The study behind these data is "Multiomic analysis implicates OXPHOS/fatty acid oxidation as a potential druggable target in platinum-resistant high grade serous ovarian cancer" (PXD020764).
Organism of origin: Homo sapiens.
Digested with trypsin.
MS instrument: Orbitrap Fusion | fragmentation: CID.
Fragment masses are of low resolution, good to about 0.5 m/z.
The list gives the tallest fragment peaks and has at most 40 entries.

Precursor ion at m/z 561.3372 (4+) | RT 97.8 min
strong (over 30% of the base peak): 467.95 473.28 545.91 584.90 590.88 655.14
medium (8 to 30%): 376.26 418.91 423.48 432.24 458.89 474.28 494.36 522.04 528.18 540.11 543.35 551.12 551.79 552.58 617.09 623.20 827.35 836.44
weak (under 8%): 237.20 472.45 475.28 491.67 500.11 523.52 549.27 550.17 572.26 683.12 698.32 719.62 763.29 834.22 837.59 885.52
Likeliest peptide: (tmt)-VMTSGTGAPAK(ac)IITAVPK(tmt) 0.60
Fragment matches:
y2 473.28
b8^2+ 467.95
y10^2+ 655.14
y2 isotope 474.28
y1 376.26
b15^2+ 836.44
b10^2+ 551.79
a2 or b7^2+ 432.24
y2^2+ 237.20
b16^2+ 885.52
y3 572.26